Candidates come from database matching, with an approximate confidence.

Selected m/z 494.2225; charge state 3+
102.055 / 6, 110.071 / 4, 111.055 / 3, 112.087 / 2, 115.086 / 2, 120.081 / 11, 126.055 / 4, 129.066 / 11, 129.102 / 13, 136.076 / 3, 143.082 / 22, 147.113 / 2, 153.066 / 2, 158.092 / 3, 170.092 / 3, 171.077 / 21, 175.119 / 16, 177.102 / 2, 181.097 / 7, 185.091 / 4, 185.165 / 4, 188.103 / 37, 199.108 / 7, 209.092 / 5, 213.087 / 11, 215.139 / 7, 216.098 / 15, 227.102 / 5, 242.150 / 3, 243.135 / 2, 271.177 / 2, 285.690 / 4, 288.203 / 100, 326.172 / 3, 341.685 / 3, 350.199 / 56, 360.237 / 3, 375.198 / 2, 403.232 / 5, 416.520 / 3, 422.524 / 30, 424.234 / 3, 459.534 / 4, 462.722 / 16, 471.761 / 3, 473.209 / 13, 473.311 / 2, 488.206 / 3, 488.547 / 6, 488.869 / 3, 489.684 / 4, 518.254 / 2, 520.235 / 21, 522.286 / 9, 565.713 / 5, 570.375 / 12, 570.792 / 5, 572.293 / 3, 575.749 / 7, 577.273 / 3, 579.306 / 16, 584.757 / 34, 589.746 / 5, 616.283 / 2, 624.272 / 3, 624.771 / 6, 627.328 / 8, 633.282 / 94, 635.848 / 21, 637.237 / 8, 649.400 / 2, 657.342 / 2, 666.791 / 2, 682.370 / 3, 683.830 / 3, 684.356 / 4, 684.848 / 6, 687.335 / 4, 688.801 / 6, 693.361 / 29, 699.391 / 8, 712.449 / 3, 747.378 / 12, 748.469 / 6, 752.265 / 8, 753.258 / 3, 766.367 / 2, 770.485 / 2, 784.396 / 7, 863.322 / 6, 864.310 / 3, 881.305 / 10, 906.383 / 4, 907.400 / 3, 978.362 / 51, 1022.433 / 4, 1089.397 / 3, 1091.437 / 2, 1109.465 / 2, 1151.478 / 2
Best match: NTPEDCFRDDLR (secure)
Chemical formula: C60H93N19O23S
Calculated monoisotopic mass: 1479.6412 Da
Precursor error: +3.0 ppm
Matched intensity: 43%
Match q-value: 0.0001
Taxon: Akkermansia muciniphila
Order not shown by the fragments: N1-T2, C6-R8
Annotation: 102.055 immonium E, 112.087 immonium R-NH3, 120.081 immonium F, 158.092 y1-NH3, 175.119 y1, 188.103 a2, 216.098 b2, 271.177 y2-NH3, 288.203 y2, 403.232 y3, 422.524 y10^3+, 462.722 y7^2+, 488.547 precursor-NH3^3+, 518.254 y4, 520.235 y8^2+, 575.749 y9-H2O^2+, 584.757 y9^2+, 624.272 y10-H2O^2+, 624.771 y10-NH3^2+, 633.282 y10^2+, 1022.433 y8-NH3, 1151.478 y9-NH3

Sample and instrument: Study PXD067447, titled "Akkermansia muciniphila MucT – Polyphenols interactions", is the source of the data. The specimen is from Akkermansia muciniphila ATCC BAA-835. Sample details: strain: MucT (ATCC BAA-835); material: cells; medium: basal medium; treatment: vehicle control; time: 21 h. The digesting enzyme was trypsin. Spectra were recorded on Orbitrap Exploris 480 using HCD fragmentation.